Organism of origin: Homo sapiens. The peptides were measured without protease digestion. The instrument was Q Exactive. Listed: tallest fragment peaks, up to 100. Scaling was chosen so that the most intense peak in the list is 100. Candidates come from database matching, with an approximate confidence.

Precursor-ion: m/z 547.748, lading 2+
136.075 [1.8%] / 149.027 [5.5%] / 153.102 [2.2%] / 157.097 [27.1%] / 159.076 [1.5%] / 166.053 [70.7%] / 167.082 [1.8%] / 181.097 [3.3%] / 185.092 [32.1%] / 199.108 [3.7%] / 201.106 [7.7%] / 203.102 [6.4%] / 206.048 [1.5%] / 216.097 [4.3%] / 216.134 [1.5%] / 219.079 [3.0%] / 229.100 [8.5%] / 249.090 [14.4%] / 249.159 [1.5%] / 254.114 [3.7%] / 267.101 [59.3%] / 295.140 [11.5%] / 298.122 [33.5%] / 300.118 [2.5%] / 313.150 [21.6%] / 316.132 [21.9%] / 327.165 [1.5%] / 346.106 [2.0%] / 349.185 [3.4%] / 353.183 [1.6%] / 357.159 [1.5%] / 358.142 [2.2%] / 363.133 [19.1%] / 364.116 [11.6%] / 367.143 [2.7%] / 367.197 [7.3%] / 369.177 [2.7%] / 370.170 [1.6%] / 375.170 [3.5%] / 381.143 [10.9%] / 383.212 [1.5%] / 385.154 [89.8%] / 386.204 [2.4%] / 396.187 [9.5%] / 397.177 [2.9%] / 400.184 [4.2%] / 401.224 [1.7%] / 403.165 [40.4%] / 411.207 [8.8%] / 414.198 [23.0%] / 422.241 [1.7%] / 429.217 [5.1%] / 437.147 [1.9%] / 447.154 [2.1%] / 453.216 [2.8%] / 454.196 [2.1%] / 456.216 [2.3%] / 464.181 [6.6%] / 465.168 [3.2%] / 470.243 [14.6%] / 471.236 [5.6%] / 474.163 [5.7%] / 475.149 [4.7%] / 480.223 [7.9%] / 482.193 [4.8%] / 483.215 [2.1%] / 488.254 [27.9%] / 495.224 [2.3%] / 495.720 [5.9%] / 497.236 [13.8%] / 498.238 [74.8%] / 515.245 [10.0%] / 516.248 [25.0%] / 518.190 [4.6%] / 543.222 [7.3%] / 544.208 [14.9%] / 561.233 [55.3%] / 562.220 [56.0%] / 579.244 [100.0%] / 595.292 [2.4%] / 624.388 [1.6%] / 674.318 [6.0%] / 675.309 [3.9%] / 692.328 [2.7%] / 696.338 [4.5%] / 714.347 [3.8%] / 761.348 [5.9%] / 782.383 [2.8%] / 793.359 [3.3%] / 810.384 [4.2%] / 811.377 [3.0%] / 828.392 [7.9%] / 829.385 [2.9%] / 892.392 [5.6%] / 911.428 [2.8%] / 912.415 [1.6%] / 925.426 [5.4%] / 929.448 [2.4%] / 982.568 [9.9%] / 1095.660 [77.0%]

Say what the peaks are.
166.053 -> y1 | 267.101 -> y2 | 381.143 -> y3 | 482.193 -> y4 | 579.244 -> y5 | 692.328 -> y6 | 185.092 -> b2 | 316.132 -> b3 | 403.165 -> b4 | 516.248 -> b5 | 714.347 -> b7 | 828.392 -> b8 | 203.102 -> y2-CH4SO | 249.090 -> y2-H2O | 363.133 -> y3-H2O | 364.116 -> y3-NH3 | 464.181 -> y4-H2O | 465.168 -> y4-NH3 | 515.245 -> y5-CH4SO | 561.233 -> y5-H2O | 562.220 -> y5-NH3 | 674.318 -> y6-H2O | 761.348 -> y7-H2O | 892.392 -> y8-H2O | 167.082 -> b2-H2O | 298.122 -> b3-H2O | 385.154 -> b4-H2O | 498.238 -> b5-H2O | 595.292 -> b6-H2O | 696.338 -> b7-H2O | 810.384 -> b8-H2O | 911.428 -> b9-H2O | 912.415 -> b9-NH3 | 157.097 -> a2 | 375.170 -> a4 | 488.254 -> a5 | 181.097 -> int PT-H2O | 199.108 -> int PT | 201.106 -> int PM-CO | 216.097 -> int TN | 219.079 -> int MS | 229.100 -> int PM | 295.140 -> int PTN-H2O | 313.150 -> int PTN | 414.198 -> int PTNT | 429.217 -> int PMSI

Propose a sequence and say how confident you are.
1. SPMSIPTNTM[Oxidation], 99%

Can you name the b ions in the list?
b2, b3, b4, b5, b7 and b8.

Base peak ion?
m/z 579.244 is assigned as y5, that is, the last 5 residues (PTNTM), charge 1+.